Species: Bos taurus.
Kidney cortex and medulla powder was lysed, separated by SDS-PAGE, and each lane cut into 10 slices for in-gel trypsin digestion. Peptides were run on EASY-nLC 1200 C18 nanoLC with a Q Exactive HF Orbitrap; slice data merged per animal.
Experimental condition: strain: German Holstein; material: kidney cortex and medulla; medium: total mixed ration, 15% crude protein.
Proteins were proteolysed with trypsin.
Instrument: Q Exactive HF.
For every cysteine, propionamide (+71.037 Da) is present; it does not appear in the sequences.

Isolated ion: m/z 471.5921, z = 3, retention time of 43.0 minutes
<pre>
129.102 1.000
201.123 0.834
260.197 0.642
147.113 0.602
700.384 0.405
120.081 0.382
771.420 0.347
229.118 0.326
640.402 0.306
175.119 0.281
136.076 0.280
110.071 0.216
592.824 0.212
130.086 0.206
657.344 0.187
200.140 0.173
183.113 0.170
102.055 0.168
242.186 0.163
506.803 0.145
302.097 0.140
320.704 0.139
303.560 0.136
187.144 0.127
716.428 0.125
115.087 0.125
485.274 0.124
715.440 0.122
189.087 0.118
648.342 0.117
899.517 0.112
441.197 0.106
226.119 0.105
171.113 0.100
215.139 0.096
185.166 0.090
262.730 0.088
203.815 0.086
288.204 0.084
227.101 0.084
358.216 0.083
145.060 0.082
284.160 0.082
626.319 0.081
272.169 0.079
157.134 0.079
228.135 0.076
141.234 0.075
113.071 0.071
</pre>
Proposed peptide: VEGDLKAPEVDIK [high, 99%]
PTMs: none
Error: -1.0 ppm
Share of listed intensity explained: 60%
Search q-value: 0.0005
Protein match: AHNAK nucleoprotein (AHNAK, A0A3Q1NE82)
Order not shown by the fragments: G3-D4, P8-D11
Peak assignments:
* 147.11 = y1+
* 260.20 = y2+
* 700.38 = y6+
* 771.42 = y7+
* 899.52 = y8+
* 506.80 = y9++
* 592.82 = y11++
* 657.34 = y12++
* 229.12 = b2+
* 129.10 = y1-H2O+
* 130.09 = y1-NH3+
* 242.19 = y2-H2O+
* 648.34 = y12-H2O++
* 201.12 = a2+
* 200.14 = internal-KA
* 227.10 = internal-PE
* 302.10 = internal-EGD
* 441.20 = internal-PEVD
* 102.06 = imm(E)